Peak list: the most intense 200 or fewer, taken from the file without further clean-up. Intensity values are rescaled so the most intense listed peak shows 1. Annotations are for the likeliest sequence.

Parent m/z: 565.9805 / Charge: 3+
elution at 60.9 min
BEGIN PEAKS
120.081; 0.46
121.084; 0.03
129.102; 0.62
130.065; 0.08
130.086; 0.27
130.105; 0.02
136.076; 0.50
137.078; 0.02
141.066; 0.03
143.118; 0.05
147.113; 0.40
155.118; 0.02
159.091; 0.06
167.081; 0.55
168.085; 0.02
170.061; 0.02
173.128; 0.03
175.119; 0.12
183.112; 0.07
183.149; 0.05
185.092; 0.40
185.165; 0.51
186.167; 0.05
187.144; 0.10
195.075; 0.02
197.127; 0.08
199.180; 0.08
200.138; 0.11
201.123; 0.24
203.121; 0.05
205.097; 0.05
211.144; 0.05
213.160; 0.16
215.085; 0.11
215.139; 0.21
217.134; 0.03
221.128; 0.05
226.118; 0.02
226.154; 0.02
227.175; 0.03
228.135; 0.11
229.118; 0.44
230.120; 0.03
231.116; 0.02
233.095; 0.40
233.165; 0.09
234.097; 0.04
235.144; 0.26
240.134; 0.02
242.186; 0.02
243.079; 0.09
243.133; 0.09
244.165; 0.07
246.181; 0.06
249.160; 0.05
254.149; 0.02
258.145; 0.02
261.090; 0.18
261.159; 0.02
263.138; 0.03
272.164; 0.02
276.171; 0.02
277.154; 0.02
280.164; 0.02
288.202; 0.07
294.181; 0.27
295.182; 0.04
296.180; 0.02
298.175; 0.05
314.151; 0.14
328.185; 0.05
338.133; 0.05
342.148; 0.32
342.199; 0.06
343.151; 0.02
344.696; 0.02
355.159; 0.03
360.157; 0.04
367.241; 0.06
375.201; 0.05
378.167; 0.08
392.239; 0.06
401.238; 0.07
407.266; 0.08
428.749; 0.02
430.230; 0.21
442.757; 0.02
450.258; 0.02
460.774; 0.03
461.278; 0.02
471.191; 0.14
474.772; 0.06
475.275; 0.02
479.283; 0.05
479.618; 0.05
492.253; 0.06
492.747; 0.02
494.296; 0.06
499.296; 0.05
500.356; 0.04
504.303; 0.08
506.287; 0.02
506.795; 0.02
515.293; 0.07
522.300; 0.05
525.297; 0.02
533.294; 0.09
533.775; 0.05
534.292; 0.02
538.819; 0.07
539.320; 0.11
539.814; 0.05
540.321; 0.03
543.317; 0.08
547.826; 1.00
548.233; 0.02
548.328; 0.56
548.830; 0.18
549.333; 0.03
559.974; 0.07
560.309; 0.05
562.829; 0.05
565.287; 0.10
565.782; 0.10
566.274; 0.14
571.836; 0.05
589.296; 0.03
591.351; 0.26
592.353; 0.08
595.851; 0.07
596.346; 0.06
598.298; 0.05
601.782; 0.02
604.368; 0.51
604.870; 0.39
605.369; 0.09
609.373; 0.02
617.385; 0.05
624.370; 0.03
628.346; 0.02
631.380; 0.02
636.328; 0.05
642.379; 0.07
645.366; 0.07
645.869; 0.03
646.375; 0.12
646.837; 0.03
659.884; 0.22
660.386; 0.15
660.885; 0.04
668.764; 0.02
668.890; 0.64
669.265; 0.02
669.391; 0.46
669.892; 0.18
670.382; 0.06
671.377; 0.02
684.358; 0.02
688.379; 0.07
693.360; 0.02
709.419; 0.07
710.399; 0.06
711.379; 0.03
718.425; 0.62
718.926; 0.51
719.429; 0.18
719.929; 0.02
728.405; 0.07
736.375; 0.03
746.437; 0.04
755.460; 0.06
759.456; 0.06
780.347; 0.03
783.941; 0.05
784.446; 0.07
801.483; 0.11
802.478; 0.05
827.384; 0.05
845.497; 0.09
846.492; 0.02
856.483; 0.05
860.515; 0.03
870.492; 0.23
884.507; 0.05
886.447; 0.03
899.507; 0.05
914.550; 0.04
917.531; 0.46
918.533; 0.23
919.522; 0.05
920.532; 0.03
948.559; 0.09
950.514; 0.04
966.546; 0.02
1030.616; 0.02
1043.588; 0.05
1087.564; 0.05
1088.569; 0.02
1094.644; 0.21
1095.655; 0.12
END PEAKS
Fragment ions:
| m/z | ion |
|---|---|
| 147.113 | y1+ |
| 294.181 | y2+ |
| 407.266 | y3+ |
| 494.296 | y4+ |
| 591.351 | y5+ |
| 296.180 | y5++ |
| 728.405 | y6+ |
| 884.507 | y7+ |
| 442.757 | y7++ |
| 499.296 | y8++ |
| 1094.644 | y9+ |
| 547.826 | y9++ |
| 604.368 | y10++ |
| 668.890 | y11++ |
| 718.425 | y12++ |
| 479.283 | y12+++ |
| 783.941 | y13++ |
| 261.090 | b2+ |
| 360.157 | b3+ |
| 129.102 | y1-H2O+ |
| 130.086 | y1-NH3+ |
| 276.171 | y2-H2O+ |
| 277.154 | y2-NH3+ |
| 710.399 | y6-H2O+ |
| 711.379 | y6-NH3+ |
| 538.819 | y9-H2O++ |
| 595.851 | y10-NH3++ |
| 659.884 | y11-H2O++ |
| 709.419 | y12-H2O++ |
| 243.079 | b2-H2O+ |
| 342.148 | b3-H2O+ |
| 471.191 | b4-H2O+ |
| 950.514 | b8-H2O+ |
| 1087.564 | b9-H2O+ |
| 636.328 | b11-H2O++ |
| 693.360 | b12-NH3++ |
| 233.095 | a2+ |
| 559.974 | parent-H2O+++ |
| 167.081 | internal PS-H2O |
| 173.128 | internal SL-CO |
| 183.112 | internal SL-H2O |
| 183.149 | internal LP-CO |
| 185.092 | internal PS |
| 201.123 | internal SL |
| 203.121 | internal MV-CO |
| 211.144 | internal LP |
| 215.139 | internal EL-CO |
| 229.118 | internal VE |
| 231.116 | internal MV |
| 233.165 | internal LF-CO |
| 243.133 | internal EL |
| 261.159 | internal LF |
| 280.164 | internal PSL-H2O |
| 298.175 | internal PSL |
| 342.199 | internal VEL |
| 504.303 | internal PLRH |
| 120.081 | imm. F |
| 121.084 | imm. F 13C |
| 130.105 | y1-H2O+ 13C |
| 168.085 | internal PS-H2O 13C |
| 230.120 | internal VE 13C |
| 234.097 | a2+ 13C |
| 295.182 | y2+ 13C |
| 343.151 | b3-H2O+ 13C |
| 479.618 | y12+++ 13C |
| 548.328 | y9++ 13C |
| 548.830 | y9++ 13C2 |
| 549.333 | y9++ 13C3 |
| 560.309 | parent-H2O+++ 13C |
| 592.353 | y5+ 13C |
| 604.870 | y10++ 13C |
| 605.369 | y10++ 13C2 |
| 660.386 | y11-H2O++ 13C |
| 660.885 | y11-H2O++ 13C2 |
| 669.391 | y11++ 13C |
| 669.892 | y11++ 13C2 |
| 718.926 | y12++ 13C |
| 719.429 | y12++ 13C2 |
| 719.929 | y12++ 13C3 |
| 784.446 | y13++ 13C |
| 1088.569 | b9-H2O+ 13C |
| 1095.655 | y9+ 13C |
Proposed peptide: EMVELPLRHPSLFK
Confidence: almost certain
Theoretical neutral mass: 1694.9178 Da; Mass error: +1.1 ppm; Bond coverage: 13 of 13; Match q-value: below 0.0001
Likely co-fragmented peptide: VIGTLLGTVEK/2 at m/z 565.34, with b2+ 213.160, y5+ 533.294, y6+ 646.375, b8+ 755.460, y7+ 759.456, y9+ 917.531, y10+ 1030.616

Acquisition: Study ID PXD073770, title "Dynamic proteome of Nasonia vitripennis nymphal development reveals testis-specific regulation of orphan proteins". Sample origin: Nasonia vitripennis. Proteolysis: trypsin. Instrument = Q Exactive HF.